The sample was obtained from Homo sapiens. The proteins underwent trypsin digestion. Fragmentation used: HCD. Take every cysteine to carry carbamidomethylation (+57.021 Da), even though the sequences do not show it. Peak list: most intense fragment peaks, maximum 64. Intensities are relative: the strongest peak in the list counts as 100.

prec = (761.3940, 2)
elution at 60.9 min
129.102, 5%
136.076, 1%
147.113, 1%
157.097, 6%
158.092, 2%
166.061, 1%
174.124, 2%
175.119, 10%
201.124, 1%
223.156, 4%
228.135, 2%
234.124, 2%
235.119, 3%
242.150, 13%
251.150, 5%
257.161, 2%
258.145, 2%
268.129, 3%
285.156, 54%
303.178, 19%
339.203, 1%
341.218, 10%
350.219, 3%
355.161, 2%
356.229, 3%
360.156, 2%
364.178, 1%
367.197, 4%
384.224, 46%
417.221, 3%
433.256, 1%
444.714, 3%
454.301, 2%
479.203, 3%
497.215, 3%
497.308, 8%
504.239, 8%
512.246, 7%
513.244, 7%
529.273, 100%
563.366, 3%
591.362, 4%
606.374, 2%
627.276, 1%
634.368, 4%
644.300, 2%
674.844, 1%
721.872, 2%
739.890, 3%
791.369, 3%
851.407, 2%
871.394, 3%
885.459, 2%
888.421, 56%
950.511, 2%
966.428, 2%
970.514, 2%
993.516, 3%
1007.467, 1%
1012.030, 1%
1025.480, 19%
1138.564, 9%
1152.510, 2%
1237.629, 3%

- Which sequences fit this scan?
  (carb)-LQVLHPFDPEQR (confidence 0.99)

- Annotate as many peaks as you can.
  a1 at 129.102, b1 at 157.097, y1-NH3 at 158.092, y1 at 175.119, internal-LH-CO at 223.156, internal-QV at 228.135, internal-HP at 235.119, internal-LH at 251.150, a2 at 257.161, b2-NH3 at 268.129, b2 at 285.156, y2 at 303.178, internal-QVL at 341.218, internal-VLH at 350.219, internal-PEQ at 355.161, a3 at 356.229, internal-PFD at 360.156, b3-NH3 at 367.197, b3 at 384.224, y7^2 at 444.714, internal-HPFD at 497.215, b4 at 497.308, y8-H2O^2 at 504.239, y4-NH3 at 512.246, y8^2 at 513.244, y4 at 529.273, a5 at 606.374, y5-NH3 at 627.276, b5 at 634.368, y5 at 644.300, y6 at 791.369, y7-NH3 at 871.394, y7 at 888.421, b8 at 993.516, y8-H2O at 1007.467, y8 at 1025.480, y9 at 1138.564, y10 at 1237.629

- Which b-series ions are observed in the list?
  b1, b2, b3, b4, b5 and b8.